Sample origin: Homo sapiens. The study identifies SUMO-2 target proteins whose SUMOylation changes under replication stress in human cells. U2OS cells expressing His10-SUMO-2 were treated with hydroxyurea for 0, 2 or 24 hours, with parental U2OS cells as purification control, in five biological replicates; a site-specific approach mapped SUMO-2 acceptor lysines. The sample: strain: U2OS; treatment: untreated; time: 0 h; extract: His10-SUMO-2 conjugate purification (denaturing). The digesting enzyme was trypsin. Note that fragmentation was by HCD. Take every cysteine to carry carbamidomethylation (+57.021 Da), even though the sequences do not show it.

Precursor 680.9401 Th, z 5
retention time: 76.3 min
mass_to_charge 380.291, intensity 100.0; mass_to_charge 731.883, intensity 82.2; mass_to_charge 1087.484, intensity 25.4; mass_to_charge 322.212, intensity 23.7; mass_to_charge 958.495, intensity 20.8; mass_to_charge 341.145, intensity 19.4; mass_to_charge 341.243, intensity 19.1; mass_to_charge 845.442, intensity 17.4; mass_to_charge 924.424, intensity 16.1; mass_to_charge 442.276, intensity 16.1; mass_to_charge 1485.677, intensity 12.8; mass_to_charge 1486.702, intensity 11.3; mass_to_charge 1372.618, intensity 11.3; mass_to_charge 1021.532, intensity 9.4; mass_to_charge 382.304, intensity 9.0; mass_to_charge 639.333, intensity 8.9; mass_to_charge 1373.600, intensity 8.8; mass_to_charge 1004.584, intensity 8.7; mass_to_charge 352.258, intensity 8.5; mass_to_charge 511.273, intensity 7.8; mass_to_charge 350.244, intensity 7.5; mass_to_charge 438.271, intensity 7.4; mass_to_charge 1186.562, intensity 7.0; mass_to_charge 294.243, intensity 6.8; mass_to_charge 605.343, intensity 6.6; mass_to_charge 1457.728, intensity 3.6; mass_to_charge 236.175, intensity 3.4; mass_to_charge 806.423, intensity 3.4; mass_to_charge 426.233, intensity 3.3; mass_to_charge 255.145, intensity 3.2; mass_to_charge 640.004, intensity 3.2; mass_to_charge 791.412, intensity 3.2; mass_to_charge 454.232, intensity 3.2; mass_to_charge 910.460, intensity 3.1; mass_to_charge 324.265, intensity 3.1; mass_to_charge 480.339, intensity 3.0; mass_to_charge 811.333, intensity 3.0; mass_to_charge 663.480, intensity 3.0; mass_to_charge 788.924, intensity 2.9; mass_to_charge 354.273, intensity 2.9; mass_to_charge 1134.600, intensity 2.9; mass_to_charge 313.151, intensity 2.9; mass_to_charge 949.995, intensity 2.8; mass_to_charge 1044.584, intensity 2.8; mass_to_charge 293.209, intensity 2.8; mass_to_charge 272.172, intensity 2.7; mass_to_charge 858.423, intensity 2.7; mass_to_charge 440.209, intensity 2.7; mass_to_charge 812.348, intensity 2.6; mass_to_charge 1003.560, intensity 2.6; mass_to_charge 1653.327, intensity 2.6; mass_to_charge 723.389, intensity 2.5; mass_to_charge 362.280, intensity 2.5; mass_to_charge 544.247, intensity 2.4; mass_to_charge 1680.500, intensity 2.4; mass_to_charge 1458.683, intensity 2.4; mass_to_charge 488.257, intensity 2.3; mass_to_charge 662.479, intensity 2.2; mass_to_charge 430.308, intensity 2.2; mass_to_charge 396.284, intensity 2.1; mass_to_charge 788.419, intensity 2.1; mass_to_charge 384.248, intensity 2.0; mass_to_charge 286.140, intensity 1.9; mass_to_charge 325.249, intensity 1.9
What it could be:
  FEAHPNDLYVEGLPENIPFRSPSWYGIPR	high, 99%
Modified residues: none; Formula: C159H226N40O44; Monoisotopic mass: 3399.6677 Da; Precursor mass error: -1.0 ppm; Intensity explained: 45%; Bonds covered: 14 of 28; Protein: General transcription factor II-I (GTF2I, P78347)
Fragment ions: y2-NH3 = 255.145, y2 = 272.172, int. VEG = 286.140, int. PEN = 341.145, y4 = 442.276, int. LPEN = 454.232, y8 2+ = 488.257, b9 2+ = 544.247, y5 = 605.343, y16 3+ = 639.333, y12 2+ = 731.883, y13 2+ = 788.419, y13 2+ 13C = 788.924, y6 = 791.412, b7 = 811.333, y14 2+ = 845.442, b8 = 924.424, y16-NH3 2+ = 949.995, y16 2+ = 958.495, b9 = 1087.484, b10 = 1186.562, b12 = 1372.618